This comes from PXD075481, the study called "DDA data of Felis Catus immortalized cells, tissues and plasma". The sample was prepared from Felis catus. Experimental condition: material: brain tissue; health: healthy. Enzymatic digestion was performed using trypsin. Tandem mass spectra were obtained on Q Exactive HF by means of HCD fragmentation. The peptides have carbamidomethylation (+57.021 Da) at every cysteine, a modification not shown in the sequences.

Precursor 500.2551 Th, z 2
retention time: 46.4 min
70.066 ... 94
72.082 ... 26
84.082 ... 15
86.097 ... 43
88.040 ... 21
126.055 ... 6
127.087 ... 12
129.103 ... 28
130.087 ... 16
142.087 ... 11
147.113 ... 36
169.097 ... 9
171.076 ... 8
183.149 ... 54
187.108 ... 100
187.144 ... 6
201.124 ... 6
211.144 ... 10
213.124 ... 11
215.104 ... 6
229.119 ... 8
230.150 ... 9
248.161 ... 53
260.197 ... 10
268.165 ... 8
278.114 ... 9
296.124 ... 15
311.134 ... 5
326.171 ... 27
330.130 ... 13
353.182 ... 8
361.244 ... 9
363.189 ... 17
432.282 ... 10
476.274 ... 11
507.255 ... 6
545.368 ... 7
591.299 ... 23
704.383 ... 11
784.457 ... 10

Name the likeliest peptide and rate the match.
(pyro)-QSPIDIDTK (near certain, 99%)

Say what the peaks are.
70.066 is immonium P | 84.082 is immonium K-NH3 | 86.097 is immonium L/I | 88.040 is immonium D | 129.103 is y1-H2O | 130.087 is y1-NH3 | 147.113 is y1 | 171.076 is a2 | 183.149 is int(PI-CO) | 201.124 is int(ID-CO) | 211.144 is int(PI) | 229.119 is int(ID) | 230.150 is y2-H2O | 248.161 is y2 | 278.114 is b3-H2O | 296.124 is b3 | 326.171 is int(PID) | 363.189 is y3 | 476.274 is y4 | 591.299 is y5 | 704.383 is y6

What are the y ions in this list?
y1, y2, y3, y4, y5 and y6.